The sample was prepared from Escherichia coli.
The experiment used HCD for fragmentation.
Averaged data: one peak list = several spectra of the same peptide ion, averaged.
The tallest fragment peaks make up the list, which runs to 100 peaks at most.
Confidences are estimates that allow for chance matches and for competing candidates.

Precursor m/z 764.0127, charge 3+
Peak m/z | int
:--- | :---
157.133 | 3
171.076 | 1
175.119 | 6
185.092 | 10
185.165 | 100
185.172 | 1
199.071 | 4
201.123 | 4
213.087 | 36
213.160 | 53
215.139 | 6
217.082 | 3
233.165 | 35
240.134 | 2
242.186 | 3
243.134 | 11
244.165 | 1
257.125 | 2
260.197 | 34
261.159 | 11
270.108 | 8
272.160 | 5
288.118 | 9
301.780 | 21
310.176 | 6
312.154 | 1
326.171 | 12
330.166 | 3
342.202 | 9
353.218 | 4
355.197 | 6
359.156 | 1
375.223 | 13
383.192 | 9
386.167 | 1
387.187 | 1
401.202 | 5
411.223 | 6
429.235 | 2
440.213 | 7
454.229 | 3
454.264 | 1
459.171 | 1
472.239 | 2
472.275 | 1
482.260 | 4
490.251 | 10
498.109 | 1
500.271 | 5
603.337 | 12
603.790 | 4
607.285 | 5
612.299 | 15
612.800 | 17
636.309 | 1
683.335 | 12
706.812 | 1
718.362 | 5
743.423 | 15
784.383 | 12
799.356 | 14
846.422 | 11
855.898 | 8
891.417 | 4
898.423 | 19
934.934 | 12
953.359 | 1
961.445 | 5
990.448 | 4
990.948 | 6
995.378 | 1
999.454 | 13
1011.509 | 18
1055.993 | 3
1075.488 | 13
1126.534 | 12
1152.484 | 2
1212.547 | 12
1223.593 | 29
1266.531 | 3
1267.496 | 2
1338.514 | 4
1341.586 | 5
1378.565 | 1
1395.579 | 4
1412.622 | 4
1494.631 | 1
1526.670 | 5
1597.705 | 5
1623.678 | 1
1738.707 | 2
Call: VLES[+79.9663]AIANAEHNDGADIDDLK
ID confidence: confident, 99%
Competing matches: none in contention
Chemical formula: C92H149N26O40P | Bonds covered: 17 of 20 | Protein: Large ribosomal subunit protein uL22 (rplV, P61175) | Residues: 50-70 | Species: Escherichia coli | Residues the ladder does not order: V1-L2, G14-A15, L20-K21
Explained peaks: a2 (185.165), b2 (213.160), int LE-CO (215.139), y2-H2O (242.186), int LE (243.134), int ANA (257.125), y2 (260.197), b3 (342.202), y3 (375.223), int ANAE (386.167), b4-H3PO4 (411.223), int DIDD (459.171), y4-H2O (472.239), b5-H3PO4 (482.260), y4 (490.251), y5 (603.337), y13^2+ (706.812), y6 (718.362), y15^2+ (799.356), y8 (846.422), y16^2+ (855.898), y17^2+ (891.417), y9 (961.445), y19-H3PO4^2+ (990.448), y19-H3PO4^2+ isotope (990.948), y10 (1075.488), y11 (1212.547), y12 (1341.586), y13 (1412.622), y14 (1526.670), y15 (1597.705)